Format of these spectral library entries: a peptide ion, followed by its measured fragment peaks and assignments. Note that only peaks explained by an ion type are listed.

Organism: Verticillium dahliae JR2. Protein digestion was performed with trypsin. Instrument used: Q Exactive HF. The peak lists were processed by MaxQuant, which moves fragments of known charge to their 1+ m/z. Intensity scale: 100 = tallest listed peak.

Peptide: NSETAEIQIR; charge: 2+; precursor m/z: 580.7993
84.045 ... 6 "immonium E-H2O"
86.097 ... 4 "immonium L/I"
87.056 ... 7 "a1"
101.071 ... 2 "immonium Q"
102.055 ... 12 "immonium E"
158.093 ... 2 "y1-NH3"
173.093 ... 2 "internal TA"
174.088 ... 26 "a2"
175.119 ... 15 "y1"
184.072 ... 6 "b2-H2O"
185.056 ... 7 "b2-NH3"
189.088 ... 3 "internal SE-CO"
199.072 ... 2 "internal SE-H2O"
201.088 ... 3 "internal AE"
202.082 ... 33 "b2"
217.081 ... 8 "internal SE"
288.205 ... 11 "y2"
313.115 ... 11 "b3-H2O"
314.098 ... 7 "b3-NH3"
331.124 ... 13 "b3"
414.162 ... 2 "b4-H2O"
415.146 ... 2 "b4-NH3"
416.263 ... 18 "y3"
529.346 ... 35 "y4"
658.391 ... 45 "y5"
729.428 ... 63 "y6"
812.463 ... 2 "y7-H2O"
813.443 ... 3 "y7-NH3"
830.474 ... 100 "y7"
941.497 ... 9 "y8-H2O"
959.516 ... 41 "y8"
1046.545 ... 3 "y9"
Confidence: very high, 99%

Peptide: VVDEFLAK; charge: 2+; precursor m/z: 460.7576
72.082 ... 100 "immonium V"
84.045 ... 2 "immonium E-H2O"
84.081 ... 6 "immonium K-NH3"
86.097 ... 36 "immonium L/I"
120.081 ... 20 "immonium F"
129.102 ... 6 "y1-H2O"
130.086 ... 3 "y1-NH3"
147.113 ... 10 "y1"
171.150 ... 67 "a2"
199.144 ... 13 "b2"
201.124 ... 6 "y2-NH3"
215.102 ... 2 "internal VD"
217.082 ... 3 "internal DE-CO"
218.150 ... 21 "y2"
233.165 ... 3 "internal FL-CO"
245.077 ... 23 "internal DE"
261.159 ... 2 "internal FL"
277.117 ... 2 "internal EF"
314.167 ... 2 "b3"
314.206 ... 2 "y3-NH3"
331.234 ... 10 "y3"
344.144 ... 6 "internal VDE"
392.146 ... 35 "internal DEF"
478.301 ... 11 "y4"
491.213 ... 2 "internal VDEF"
505.230 ... 9 "internal DEFL"
607.341 ... 7 "y5"
722.369 ... 34 "y6"
821.439 ... 10 "y7"
Confidence: very high, 99%

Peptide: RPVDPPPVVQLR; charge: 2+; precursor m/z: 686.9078
112.087 ... 1 "immonium R-NH3"
157.109 ... 4 "y1-H2O"
175.120 ... 4 "y1"
271.174 ... 1 "y2-NH3"
312.155 ... 2 "internal PVD"
353.227 ... 1 "b3"
380.208 ... 1 "b7++"
409.210 ... 4 "internal PVDP"
450.249 ... 3 "b4-H2O"
451.230 ... 8 "b4-NH3"
468.257 ... 80 "b4"
677.905 ... 2 "parent-H2O++"
888.544 ... 3 "y8-NH3"
905.558 ... 100 "y8"
957.552 ... 1 "b9"
1216.719 ... 1 "y11"
1372.809 ... 89 "parent"
Confidence: very high, 99%